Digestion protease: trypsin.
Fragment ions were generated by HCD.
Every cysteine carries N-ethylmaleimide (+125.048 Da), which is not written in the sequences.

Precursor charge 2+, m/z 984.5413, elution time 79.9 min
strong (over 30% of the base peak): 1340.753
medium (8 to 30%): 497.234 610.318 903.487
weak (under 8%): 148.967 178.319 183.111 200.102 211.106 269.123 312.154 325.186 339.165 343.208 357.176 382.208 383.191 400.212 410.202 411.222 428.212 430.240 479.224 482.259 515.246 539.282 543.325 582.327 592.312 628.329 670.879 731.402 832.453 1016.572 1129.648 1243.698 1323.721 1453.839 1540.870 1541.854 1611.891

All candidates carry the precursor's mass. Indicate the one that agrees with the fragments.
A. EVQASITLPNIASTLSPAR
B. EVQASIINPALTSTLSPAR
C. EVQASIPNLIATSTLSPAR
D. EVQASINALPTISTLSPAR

C
For the b and y ions, the match counts are 13 for A, 15 for B, 18 for C and 13 for D.

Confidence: high, 99%
Peaks accounted for: 1340.753 -> y13; 610.318 -> b6-H2O; 497.234 -> b5-H2O; 903.487 -> y9; 339.165 -> b3-H2O; 1540.870 -> y15; 1016.572 -> y10; 357.176 -> b3; 1453.839 -> y14; 428.212 -> b4; 1611.891 -> y16; 430.240 -> y4; 515.246 -> b5; 410.202 -> b4-H2O; 343.208 -> y3; 832.453 -> y8; 670.879 -> y13^2; 731.402 -> y7; 628.329 -> b6; 200.102 -> int. QA; 1243.698 -> y12; 211.106 -> b2-H2O; 1323.721 -> y13-NH3; 1129.648 -> y11; 325.186 -> int. IPN; 543.325 -> y5